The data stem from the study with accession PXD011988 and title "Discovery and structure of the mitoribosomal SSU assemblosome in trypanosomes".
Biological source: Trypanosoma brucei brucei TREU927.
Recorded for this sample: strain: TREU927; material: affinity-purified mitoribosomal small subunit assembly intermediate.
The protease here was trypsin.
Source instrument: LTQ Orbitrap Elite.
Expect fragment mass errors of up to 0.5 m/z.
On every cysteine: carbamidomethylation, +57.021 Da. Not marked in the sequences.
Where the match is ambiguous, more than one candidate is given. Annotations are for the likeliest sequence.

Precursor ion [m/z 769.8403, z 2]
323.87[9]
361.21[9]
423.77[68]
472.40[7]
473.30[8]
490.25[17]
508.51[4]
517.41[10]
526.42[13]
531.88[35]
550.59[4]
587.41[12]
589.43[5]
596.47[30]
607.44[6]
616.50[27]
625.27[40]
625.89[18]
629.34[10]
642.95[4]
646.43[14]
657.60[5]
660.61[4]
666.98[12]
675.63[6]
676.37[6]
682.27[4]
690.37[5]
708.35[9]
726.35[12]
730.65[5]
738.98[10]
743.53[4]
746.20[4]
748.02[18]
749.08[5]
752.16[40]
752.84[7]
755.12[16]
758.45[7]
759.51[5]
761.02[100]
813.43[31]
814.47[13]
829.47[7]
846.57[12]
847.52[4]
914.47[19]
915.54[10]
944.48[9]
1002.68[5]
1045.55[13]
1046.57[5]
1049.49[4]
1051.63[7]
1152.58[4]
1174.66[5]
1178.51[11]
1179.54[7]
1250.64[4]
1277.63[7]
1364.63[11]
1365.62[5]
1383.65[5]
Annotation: precursor-H2O²⁺ 761.02; y7²⁺ 423.77; y9²⁺ 531.88; y10²⁺ 596.47; y4 490.25; y5 646.43; y9-NH3 1045.55; y7 846.57; y12²⁺ 726.35; y10-H2O²⁺ 587.41; b12 1364.63; b10 1178.51; y5-NH3 629.34; y3 361.21; y8-NH3 944.48; y4-NH3 473.30; b11 1277.63; b10 13C 1179.54; y6-NH3 758.45; y7-NH3 829.47; y10-NH3 1174.66; y9-NH3 13C 1046.57; b12 13C 1365.62; b9 1049.49; y7 13C 847.52
Likeliest peptide: SMEETDAEREVSR - secure, 99%
Theoretical neutral mass: 1537.6678 Da
Mass error: -1.2 ppm
Explained intensity: 51%
Taxon: Trypanosoma brucei
Neutral mass: 1537.666 Da
Order not fixed by the main ion series: M2-E3, T5-D6, A7-E8